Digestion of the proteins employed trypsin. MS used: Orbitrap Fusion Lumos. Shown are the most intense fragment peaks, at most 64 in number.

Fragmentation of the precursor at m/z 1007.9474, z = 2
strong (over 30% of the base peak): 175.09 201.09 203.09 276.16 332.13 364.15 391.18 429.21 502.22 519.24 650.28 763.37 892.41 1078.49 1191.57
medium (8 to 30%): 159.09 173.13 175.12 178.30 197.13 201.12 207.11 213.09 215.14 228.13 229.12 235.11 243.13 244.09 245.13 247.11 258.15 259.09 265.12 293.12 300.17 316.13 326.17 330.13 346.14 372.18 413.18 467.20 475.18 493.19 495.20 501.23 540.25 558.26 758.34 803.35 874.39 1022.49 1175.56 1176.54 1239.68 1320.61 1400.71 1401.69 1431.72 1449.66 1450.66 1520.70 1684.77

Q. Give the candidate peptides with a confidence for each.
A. MAEYAEELWELMQDEK
How sure: 99%

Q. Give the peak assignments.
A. 276.16 = y2 | 391.18 = y3 | 519.24 = y4 | 650.28 = y5 | 763.37 = y6 | 892.41 = y7 | 1078.49 = y8 | 1191.57 = y9 | 1320.61 = y10 | 1449.66 = y11 | 1520.70 = y12 | 203.09 = b2 | 332.13 = b3 | 258.15 = y2-H2O | 501.23 = y4-H2O | 502.22 = y4-NH3 | 874.39 = y7-H2O | 175.09 = a2 | 201.09 = internal AE | 207.11 = internal YA-CO | 215.14 = internal EL-CO | 235.11 = internal YA | 243.13 = internal EL | 244.09 = internal QD | 245.13 = internal LM | 259.09 = internal EE | 265.12 = internal EY-CO | 293.12 = internal EY | 300.17 = internal LW | 316.13 = internal WE | 330.13 = internal AEE | 346.14 = internal AEY-H2O | 364.15 = internal AEY | 372.18 = internal EEL | 429.21 = internal ELW | 493.19 = internal EYAE | 558.26 = internal EELW | 159.09 = immonium W | 1450.66 = y11 13C

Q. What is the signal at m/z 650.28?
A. m/z 650.28 is labelled y5, which refers to the last 5 residues (MQDEK), charge 1+.

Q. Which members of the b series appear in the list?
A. b2 and b3.

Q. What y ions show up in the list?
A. y2, y3, y4, y5, y6, y7, y8, y9, y10, y11 and y12.

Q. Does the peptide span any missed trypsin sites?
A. No missed sites.